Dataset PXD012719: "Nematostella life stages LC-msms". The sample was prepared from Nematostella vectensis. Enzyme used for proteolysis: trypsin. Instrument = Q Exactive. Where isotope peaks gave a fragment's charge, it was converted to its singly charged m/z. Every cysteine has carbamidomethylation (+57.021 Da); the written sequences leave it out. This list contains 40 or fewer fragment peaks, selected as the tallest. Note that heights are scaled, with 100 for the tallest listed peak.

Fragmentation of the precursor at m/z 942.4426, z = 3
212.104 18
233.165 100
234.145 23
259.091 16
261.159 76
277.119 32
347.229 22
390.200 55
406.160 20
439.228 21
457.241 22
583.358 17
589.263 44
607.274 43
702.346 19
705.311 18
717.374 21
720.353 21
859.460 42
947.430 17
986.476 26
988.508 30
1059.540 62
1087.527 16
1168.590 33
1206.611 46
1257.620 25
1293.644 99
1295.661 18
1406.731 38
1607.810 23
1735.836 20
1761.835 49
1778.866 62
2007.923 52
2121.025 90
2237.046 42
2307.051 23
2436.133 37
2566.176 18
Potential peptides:
* IFEEADLDEDNQLSFAEFEHVISK (99%)
Precursor mass error: -0.7 ppm; Matched intensity: 62%; Cleavages seen: 14 of 23; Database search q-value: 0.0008; From protein: EF-hand domain-containing protein (NEMVEDRAFT_v1g160342, A7RM01); Residues: 149-172; Protein's organism: Nematostella vectensis; Order not shown by the fragments: I1-F2, A5-D6, D8-Q12, F18-E19, H20-V21, S23-K24
Annotated peaks: {"233.165": "a2", "234.145": "y2", "259.091": "EE internal", "261.159": "b2", "277.119": "FE internal", "347.229": "y3", "390.200": "b3", "406.160": "FEE internal", "583.358": "y5", "705.311": "b6", "859.460": "y7", "988.508": "y8", "1059.540": "y9", "1206.611": "y10", "1293.644": "y11", "1406.731": "y12", "2007.923": "y17", "2121.025": "y18", "2307.051": "y20", "2436.133": "y21"}